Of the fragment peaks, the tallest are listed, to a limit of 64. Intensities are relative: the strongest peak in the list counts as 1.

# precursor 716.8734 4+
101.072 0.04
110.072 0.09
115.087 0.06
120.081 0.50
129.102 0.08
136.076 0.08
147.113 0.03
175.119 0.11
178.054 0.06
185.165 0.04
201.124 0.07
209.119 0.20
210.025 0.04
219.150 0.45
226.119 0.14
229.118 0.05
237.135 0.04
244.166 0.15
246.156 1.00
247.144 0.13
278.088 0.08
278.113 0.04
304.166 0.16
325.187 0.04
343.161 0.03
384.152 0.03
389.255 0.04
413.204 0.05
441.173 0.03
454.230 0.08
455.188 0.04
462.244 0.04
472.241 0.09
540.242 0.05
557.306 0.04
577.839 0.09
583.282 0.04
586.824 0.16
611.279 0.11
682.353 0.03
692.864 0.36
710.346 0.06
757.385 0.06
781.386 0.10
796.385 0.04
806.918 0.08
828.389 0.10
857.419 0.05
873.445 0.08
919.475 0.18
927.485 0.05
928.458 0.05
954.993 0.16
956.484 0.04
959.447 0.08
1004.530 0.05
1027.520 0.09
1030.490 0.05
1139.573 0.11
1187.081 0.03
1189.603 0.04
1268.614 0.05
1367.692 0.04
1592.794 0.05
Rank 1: VFGLSTDHVAPQVEPDSSATLRPVDAR
Match probability: 0.90
Theoretical neutral mass: 2863.4464 Da; Intensity explained: 66%; Backbone bonds with an ion: 12 of 26; Residues the ladder does not order: V1-F2, L4-H8, P11-Q12, P15-D16, S17-R22, P23-D25
Peaks accounted for: 101.072 (imm(Q)), 110.072 (imm(H)), 120.081 (imm(F)), 175.119 (y1), 201.124 (LS internal), 219.150 (a2), 226.119 (PQ internal), 229.118 (VE internal), 237.135 (HV internal), 246.156 (y2), 247.144 (b2), 304.166 (b3), 325.187 (PQV internal), 441.173 (STDH internal), 454.230 (PQVE internal), 462.244 (y13 3+), 557.306 (y5), 586.824 (y11 2+), 692.864 (y13 2+), 757.385 (y14 2+), 806.918 (y15 2+), 857.419 (b8), 873.445 (y25 3+), 919.475 (y17 2+), 954.993 (y18 2+), 956.484 (b9), 1004.530 (y19 2+), 1027.520 (b10), 1367.692 (y13-NH3)

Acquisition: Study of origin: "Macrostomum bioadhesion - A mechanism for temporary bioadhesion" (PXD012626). Sample origin: Macrostomum lignano. Conditions of this sample: strain: DV1; material: tail tissue; extract: deglycosylated. Protease for the digest: trypsin. Instrument: Q Exactive, HCD.